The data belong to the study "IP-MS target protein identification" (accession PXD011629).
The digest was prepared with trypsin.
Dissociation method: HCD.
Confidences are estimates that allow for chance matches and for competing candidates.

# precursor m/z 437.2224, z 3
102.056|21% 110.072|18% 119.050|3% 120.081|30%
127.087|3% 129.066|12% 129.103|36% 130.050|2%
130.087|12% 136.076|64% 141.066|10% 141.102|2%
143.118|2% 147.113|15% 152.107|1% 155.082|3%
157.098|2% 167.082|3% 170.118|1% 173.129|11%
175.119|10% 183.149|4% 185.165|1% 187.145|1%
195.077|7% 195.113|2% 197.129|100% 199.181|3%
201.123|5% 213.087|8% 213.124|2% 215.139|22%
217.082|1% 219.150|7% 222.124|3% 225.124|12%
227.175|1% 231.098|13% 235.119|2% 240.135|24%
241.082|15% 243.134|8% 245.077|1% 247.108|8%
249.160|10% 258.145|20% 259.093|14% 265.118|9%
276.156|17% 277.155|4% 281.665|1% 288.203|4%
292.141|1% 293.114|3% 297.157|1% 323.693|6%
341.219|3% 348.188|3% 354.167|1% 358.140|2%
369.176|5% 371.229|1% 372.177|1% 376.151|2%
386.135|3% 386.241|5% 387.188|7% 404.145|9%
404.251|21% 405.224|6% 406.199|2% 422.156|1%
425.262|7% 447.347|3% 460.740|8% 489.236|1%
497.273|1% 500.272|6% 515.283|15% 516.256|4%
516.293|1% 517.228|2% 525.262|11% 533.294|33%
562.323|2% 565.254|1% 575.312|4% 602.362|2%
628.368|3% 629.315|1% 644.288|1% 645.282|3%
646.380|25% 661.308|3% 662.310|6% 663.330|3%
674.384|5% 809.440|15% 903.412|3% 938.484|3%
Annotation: 147.11 [y1]; 276.16 [y2]; 404.25 [y3]; 533.29 [y4]; 646.38 [y5]; 323.69 [y5²⁺]; 809.44 [y6]; 405.22 [y6²⁺]; 938.48 [y7]; 243.13 [b2]; 372.18 [b3]; 129.10 [y1-H2O]; 130.09 [y1-NH3]; 258.15 [y2-H2O]; 386.24 [y3-H2O]; 515.28 [y4-H2O]; 628.37 [y5-H2O]; 460.74 [y7-H2O²⁺]; 525.26 [y8-H2O²⁺]; 225.12 [b2-H2O]; 354.17 [b3-H2O]; 102.06 [a1]; 215.14 [a2]; 231.10 [int EE-CO]; 241.08 [int EE-H2O]; 249.16 [int YL-CO]; 259.09 [int EE]; 265.12 [int EY-CO]; 277.16 [int YL]; 293.11 [int EY]; 369.18 [int EKE-H2O]; 371.23 [int LEK]; 387.19 [int EKE]; 404.15 [int EEY-H2O]; 406.20 [int EYL]; 422.16 [int EEY]; 500.27 [int LEKE]; 136.08 [immonium Y]
Proposed peptides: {"ELEEYLEKEK": "very strong, 99%"}
Modifications: none
Theoretical neutral mass: 1308.6449 Da
Error: +0.3 ppm
Share of listed intensity explained: 57%
Backbone bonds with an ion: 8 of 9
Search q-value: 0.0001
Taxon: Homo sapiens
Observed mass: 1308.645 Da
Order not shown by the fragments: E1-L2